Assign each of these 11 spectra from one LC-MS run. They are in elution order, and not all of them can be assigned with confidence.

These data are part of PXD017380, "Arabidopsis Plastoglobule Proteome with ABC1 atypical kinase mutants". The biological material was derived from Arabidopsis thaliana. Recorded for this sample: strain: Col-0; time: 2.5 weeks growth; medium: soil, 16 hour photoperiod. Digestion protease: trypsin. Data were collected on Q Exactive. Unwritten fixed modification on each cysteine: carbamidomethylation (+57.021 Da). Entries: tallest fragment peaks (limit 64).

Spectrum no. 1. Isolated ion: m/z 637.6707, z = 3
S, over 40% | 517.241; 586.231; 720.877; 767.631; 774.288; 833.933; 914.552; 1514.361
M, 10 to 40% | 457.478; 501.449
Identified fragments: 914.552 (y(8)+), 720.877 (y(14)++), 833.933 (y(16)++ +PE)
Match: LMPESGGSTHHLAHVPLK (uncertain, 60%)
Neutral mass: 1909.990 Da

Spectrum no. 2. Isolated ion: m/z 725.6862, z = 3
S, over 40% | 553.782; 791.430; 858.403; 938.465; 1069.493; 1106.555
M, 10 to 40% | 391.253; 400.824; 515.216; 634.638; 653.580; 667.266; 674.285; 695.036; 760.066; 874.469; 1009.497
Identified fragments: 791.430 (y(8)+), 938.465 (y(9)+ +M[Oxidation]), 1009.497 (y(10)+ +A), 1106.555 (y(11)+ +P), 553.782 (y(11)++), 858.403 (b(9)+), 1069.493 (b(11)+ +PN), 874.469 (y(9)-CH4SO+)
Match: IAQGSQSADPNPAM[Oxidation]ASQTASVK (uncertain, 60%)
Neutral mass: 2174.037 Da

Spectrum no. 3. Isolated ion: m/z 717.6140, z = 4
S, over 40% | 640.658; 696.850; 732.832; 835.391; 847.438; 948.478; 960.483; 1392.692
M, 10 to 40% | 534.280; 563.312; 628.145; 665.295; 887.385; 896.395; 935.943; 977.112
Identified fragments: 563.312 (y(5)+), 1392.692 (y(13)+), 696.850 (y(13)++), 847.438 (y(16)++ +TTV), 960.483 (y(18)++ +PE), 640.658 (y(18)+++), 665.295 (b(6)+), 835.391 (b(8)+ +VA), 948.478 (b(9)+ +I)
Match: SDVPEHVAIPETTVPKEESTGTSSNKK (uncertain, 60%)
Neutral mass: 2866.427 Da

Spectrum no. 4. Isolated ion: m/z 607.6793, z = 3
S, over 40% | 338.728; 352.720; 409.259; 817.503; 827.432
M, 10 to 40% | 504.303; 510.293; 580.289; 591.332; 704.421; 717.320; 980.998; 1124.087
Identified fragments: 504.303 (b(4)+), 591.332 (b(5)+ +S), 704.421 (b(6)+ +I), 352.720 (b(6)++), 817.503 (b(7)+ +L), 409.259 (b(7)++), 827.432 (y(9)-CH4SO+)
Match: RPIHSILIANNGM[Oxidation]AAVK (probable, 90%)
PTMs: oxidation on M13
Calculated monoisotopic mass: 1820.0091 Da
Neutral mass: 1820.016 Da
Residues the ladder does not order: R1-H4, I8-K17

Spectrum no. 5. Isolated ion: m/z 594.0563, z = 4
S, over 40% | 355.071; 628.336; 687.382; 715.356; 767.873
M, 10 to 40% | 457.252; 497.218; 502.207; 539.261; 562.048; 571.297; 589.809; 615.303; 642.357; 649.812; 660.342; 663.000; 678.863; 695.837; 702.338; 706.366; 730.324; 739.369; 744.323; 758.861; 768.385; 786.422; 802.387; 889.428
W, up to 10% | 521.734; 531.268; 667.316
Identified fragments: 457.252 (y(4)+), 571.297 (y(5)+ +N), 715.356 (y(7)+ +SG), 802.387 (y(8)+ +S), 889.428 (y(9)+ +S), 678.863 (b(13)++), 786.422 (b(15)++ +QS), 589.809 (precursor-NH3++++)
Match: AALLLGTHHVVEDQSSSGNQGPR (probable, 90%)
PTMs: none
Calculated monoisotopic mass: 2372.1833 Da
Neutral mass: 2372.196 Da
Residues the ladder does not order: A1-D13, S17-G18, Q20-R23

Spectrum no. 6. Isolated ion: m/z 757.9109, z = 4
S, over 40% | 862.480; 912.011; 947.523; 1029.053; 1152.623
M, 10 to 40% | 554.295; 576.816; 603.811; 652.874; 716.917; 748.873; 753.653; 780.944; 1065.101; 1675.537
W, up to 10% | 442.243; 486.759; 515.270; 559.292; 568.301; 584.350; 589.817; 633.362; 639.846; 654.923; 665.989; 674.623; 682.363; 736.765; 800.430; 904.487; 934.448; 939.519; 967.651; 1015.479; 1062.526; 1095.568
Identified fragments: 652.874 (y(11)++), 716.917 (y(12)++ +Q), 780.944 (y(13)++ +Q), 862.480 (y(14)++ +Y), 912.011 (y(15)++ +V), 947.523 (y(16)++ +A), 1029.053 (y(17)++ +Y), 584.350 (b(5)+), 800.430 (b(7)+ +SE), 486.759 (b(9)++ +TA), 568.301 (b(10)++ +Y), 603.811 (b(11)++ +A), 442.243 (b(8)-H2O++), 559.292 (b(10)-H2O++), 753.653 (precursor-NH3++++)
Match: AVREKSETAYAVYQQHLSNRPVNVLR (probable, 90%)
PTMs: none
Calculated monoisotopic mass: 3027.6002 Da
Neutral mass: 3027.614 Da
Residues the ladder does not order: A1-K5, S6-E7, T8-A9, H16-R26

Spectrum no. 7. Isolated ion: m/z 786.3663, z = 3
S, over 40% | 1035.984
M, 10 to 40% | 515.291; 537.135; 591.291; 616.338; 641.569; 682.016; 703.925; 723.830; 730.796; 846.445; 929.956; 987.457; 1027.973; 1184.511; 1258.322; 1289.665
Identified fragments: 515.291 (y(5)+), 616.338 (y(6)+ +T), 846.445 (y(8)+ +MV), 1289.665 (y(13)+), 929.956 (y(19)++), 987.457 (y(20)++ +D), 1035.984 (y(21)++ +P)
Match: ATNPDSNGSSHGTGLDMVTPVSGR (probable, 90%)
PTMs: none
Calculated monoisotopic mass: 2356.0714 Da
Neutral mass: 2356.077 Da
Residues the ladder does not order: A1-N3, S6-H11, G12-D16, M17-V18, P20-R24

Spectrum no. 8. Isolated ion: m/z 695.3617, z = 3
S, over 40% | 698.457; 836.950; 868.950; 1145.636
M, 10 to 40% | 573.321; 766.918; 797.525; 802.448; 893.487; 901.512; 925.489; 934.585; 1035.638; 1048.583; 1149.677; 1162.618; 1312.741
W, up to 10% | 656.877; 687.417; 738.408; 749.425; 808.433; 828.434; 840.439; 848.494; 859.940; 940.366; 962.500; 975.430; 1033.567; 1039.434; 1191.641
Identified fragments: 698.457 (y(6)+), 797.525 (y(7)+ +V), 934.585 (y(8)+ +H), 1035.638 (y(9)+ +T), 1149.677 (y(10)+ +N), 1312.741 (y(11)+ +Y), 656.877 (y(11)++), 738.408 (y(12)++ +Y), 766.918 (y(13)++ +G), 840.439 (y(14)++ +M[Oxidation]), 868.950 (y(15)++ +G), 925.489 (y(16)++ +I), 808.433 (y(14)-CH4SO++), 836.950 (y(15)-CH4SO++), 859.940 (y(15)-H2O++), 893.487 (y(16)-CH4SO++)
Match: SFIGM[Oxidation]GYYNTHVPTVILR (secure, 99%)
PTMs: oxidation on M5
Calculated monoisotopic mass: 2083.0561 Da
Neutral mass: 2083.063 Da
Residues the ladder does not order: S1-F2, P13-R18

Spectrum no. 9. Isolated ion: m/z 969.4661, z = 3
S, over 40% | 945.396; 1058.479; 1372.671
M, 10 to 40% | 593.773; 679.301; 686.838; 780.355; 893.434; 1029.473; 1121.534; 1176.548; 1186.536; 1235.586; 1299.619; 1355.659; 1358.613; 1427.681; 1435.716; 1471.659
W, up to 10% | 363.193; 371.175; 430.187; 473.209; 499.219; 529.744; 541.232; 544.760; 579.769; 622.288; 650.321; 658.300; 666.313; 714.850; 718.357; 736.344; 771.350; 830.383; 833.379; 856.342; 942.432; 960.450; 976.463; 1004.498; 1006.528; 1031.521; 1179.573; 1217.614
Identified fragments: 363.193 (y(3)+ +STR), 622.288 (y(6)+ +GSD), 679.301 (y(7)+ +G), 780.355 (y(8)+ +T), 893.434 (y(9)+ +L), 1006.528 (y(10)+ +I), 1121.534 (y(11)+ +D), 1235.586 (y(12)+ +N), 1435.716 (y(14)+ +SI), 718.357 (y(14)++), 1358.613 (b(13)+), 1471.659 (b(14)+ +I), 736.344 (b(14)++), 666.313 (y(13)-NH3++), 771.350 (b(15)-NH3++), 942.432 (b(18)-NH3++)
Match: DAGPSM[Oxidation]IRDDIGNISINDILTGGSDSTR (probable, 90%)
PTMs: oxidation on M6
Calculated monoisotopic mass: 2905.3723 Da
Neutral mass: 2905.376 Da
Residues the ladder does not order: D1-N13, S15-I16, G23-D25, S26-R28

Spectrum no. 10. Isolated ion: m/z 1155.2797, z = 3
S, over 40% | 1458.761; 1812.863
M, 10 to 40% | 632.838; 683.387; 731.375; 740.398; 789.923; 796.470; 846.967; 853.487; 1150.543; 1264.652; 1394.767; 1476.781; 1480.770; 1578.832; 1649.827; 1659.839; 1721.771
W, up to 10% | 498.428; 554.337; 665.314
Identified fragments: 665.314 (y(5)+), 1458.761 (y(13)+), 1659.839 (y(15)+ +SN), 554.337 (b(5)+), 683.387 (b(6)+ +E), 796.470 (b(7)+ +L), 853.487 (b(8)+ +G), 1264.652 (b(12)+), 632.838 (b(12)++), 1578.832 (b(15)+ +SQV), 789.923 (b(15)++), 1394.767 (y(13)-CH4SO+), 731.375 (b(14)-H2O++)
Match: RGNILELGPENASQVILSNPVLNEGALEELM[Oxidation]K (probable, 90%)
PTMs: oxidation on M31
Calculated monoisotopic mass: 3462.8028 Da
Neutral mass: 3462.817 Da
Residues the ladder does not order: R1-L5, P9-A12, S13-V15, S18-N19, P20-L27, E28-K32

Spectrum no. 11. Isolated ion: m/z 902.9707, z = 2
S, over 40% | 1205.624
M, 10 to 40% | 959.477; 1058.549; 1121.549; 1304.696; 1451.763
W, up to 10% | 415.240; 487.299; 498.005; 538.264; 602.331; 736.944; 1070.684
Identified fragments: 487.299 (y(5)+), 602.331 (y(6)+ +D), 959.477 (y(9)+ +DEI), 1058.549 (y(10)+ +V), 1205.624 (y(11)+ +F), 1304.696 (y(12)+ +V), 1451.763 (y(13)+ +F)
Match: NAPAFVFVDEIDAIAGR (probable, 90%)
PTMs: none
Calculated monoisotopic mass: 1803.9155 Da
Neutral mass: 1803.927 Da
Residues the ladder does not order: N1-A4, D9-I11, A13-R17